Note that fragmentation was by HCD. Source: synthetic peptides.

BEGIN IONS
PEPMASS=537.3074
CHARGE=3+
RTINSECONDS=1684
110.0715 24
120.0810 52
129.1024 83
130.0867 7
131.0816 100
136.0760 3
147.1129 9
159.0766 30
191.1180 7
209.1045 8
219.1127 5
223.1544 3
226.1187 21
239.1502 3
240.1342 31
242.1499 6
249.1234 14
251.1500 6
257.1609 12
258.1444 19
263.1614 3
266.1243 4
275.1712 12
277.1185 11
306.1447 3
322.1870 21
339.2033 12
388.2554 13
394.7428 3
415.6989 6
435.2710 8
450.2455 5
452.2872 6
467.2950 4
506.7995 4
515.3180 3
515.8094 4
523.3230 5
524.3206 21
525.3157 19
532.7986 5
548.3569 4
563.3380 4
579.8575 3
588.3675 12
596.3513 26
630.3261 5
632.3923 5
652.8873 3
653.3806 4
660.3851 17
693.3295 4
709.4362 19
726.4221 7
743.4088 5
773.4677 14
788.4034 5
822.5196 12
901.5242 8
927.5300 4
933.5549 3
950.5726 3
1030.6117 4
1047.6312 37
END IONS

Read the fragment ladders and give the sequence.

A precursor at m/z 537.3074 with charge 3+ means a neutral mass of 1608.900 Da.

y series from the C-terminal end, starting value H2O + H+ (19.018):
y1 147.1129: +128.0951 = K
y2 275.1712: +128.0583 = Q
y3 388.2554: +113.0842 = L/I
y4 525.3157: +137.0603 = H
y5 596.3513: +71.0356 = A
y6 709.4362: +113.0849 = L/I
y7 822.5196: +113.0834 = L/I
y8 950.5726: +128.0530 = Q
y9 1047.6312: +97.0586 = P
Going from the last y ion to the whole peptide (MH+): 562.28 = residues not identified by this step

The b series goes from the N-terminus, and its starting value is a proton (1.007):
b2 159.0766: +158.0693 = a mass that would fit A + S, or G + T
b3 306.1447: +147.0681 = F

b 306.1447 plus y 1047.6312 differs from the neutral mass plus two protons by 257.14 = a mass that would fit E + K, or R + T

From these steps alone: <158.0693>F<257.14>PQLLAHLQK. Mass does not tell L from I, so L stands for either.

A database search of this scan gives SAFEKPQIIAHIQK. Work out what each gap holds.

Gap 158.0693 -> SA (158.069)
Gap 257.14 -> EK (257.138)
Calculated mass 1608.899 Da; observed 1608.900 Da.

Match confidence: 99%
Interpreted peaks:
| m/z | ion |
|---|---|
| 110.0715 | imm(H) |
| 120.0810 | imm(F) |
| 129.1024 | y1-H2O |
| 130.0867 | y1-NH3 |
| 131.0816 | a2 |
| 147.1129 | y1 |
| 159.0766 | b2 |
| 191.1180 | int AF-CO |
| 209.1045 | int AH |
| 219.1127 | int AF |
| 223.1544 | int HI-CO |
| 226.1187 | int PQ |
| 242.1499 | int QI |
| 249.1234 | int FE-CO |
| 251.1500 | int HI |
| 257.1609 | y2-H2O |
| 258.1444 | y2-NH3 |
| 263.1614 | y4++ |
| 275.1712 | y2 |
| 277.1185 | int FE |
| 306.1447 | b3 |
| 322.1870 | int IAH |
| 339.2033 | int PQI |
| 388.2554 | y3 |
| 435.2710 | int IIAH |
| 450.2455 | int AHIQ |
| 452.2872 | int PQII |
| 467.2950 | int KPQI |
| 515.8094 | y9-NH3++ |
| 523.3230 | int PQIIA |
| 524.3206 | y9++ |
| 525.3157 | y4 |
| 579.8575 | y10-NH3++ |
| 588.3675 | y10++ |
| 596.3513 | y5 |
| 652.8873 | y11++ |
| 660.3851 | int PQIIAH |
| 709.4362 | y6 |
| 726.4221 | y12++ |
| 822.5196 | y7 |
| 933.5549 | y8-NH3 |
| 950.5726 | y8 |
| 1030.6117 | y9-NH3 |
| 1047.6312 | y9 |